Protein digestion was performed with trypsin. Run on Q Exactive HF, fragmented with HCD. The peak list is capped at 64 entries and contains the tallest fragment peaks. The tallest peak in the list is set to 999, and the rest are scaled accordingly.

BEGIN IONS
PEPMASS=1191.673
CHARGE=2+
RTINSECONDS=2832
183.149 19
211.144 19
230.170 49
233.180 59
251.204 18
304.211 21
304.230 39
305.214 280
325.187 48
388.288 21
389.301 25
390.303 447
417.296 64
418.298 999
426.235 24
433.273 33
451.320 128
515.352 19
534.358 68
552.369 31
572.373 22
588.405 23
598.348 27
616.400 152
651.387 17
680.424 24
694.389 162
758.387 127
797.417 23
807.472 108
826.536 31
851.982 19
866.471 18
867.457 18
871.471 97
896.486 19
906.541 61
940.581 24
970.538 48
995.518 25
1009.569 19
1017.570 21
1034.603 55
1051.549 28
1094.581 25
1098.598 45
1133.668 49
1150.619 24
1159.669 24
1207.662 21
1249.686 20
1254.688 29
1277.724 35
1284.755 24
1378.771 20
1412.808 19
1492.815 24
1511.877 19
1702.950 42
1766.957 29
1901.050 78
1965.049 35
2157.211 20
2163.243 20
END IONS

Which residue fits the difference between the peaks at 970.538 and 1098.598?
The gap comes to 128.060. The residue that fits is glutamine (Q), residue mass 128.059.

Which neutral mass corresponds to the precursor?
Subtract 1.00728 from the m/z and multiply the result by 2: 2381.331 Da.

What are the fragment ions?
y1 (451.32) | y3 (758.39) | y4 (871.47) | y5 (970.54) | y6 (1098.60) | y8 (1254.69) | y13 (1766.96) | y15 (1965.05) | b1 (418.30) | b2 (515.35) | b3 (616.40) | b5 (826.54) | b6 (940.58) | b10 (1284.76) | b11 (1412.81) | b12 (1511.88) | y2-CH4SO (534.36) | y3-CH4SO (694.39) | y4-CH4SO (807.47) | y5-CH4SO (906.54) | y6-CH4SO (1034.60) | y7-CH4SO (1133.67) | y9-CH4SO (1277.72) | y10-CH4SO (1378.77) | y11-CH4SO (1492.82) | y13-CH4SO (1702.95) | y15-CH4SO (1901.05) | a1 (390.30) | a3 (588.41) | prec-CH4SO(2+) (1159.67) | internal-PL-CO (183.15) | internal-PL (211.14) | internal-PLN (325.19) | internal-TPLN (426.24) | whole tag (305.21)

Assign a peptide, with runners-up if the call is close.
[+304.2071]-IPTPLNTSGVQVIC[+57.0215]M[+15.9949]K[+304.2071] 99%

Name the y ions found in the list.
y1, y3, y4, y5, y6, y8, y13 and y15.

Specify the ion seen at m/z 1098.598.
The signal at m/z 1098.598 is annotated y6: the last 6 residues (QVICMK), charge 1+.

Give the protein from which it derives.
AP-2 complex subunit mu (AP2M1, Q96CW1), residues 324 to 339.

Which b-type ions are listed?
b1, b2, b3, b5, b6, b10, b11 and b12.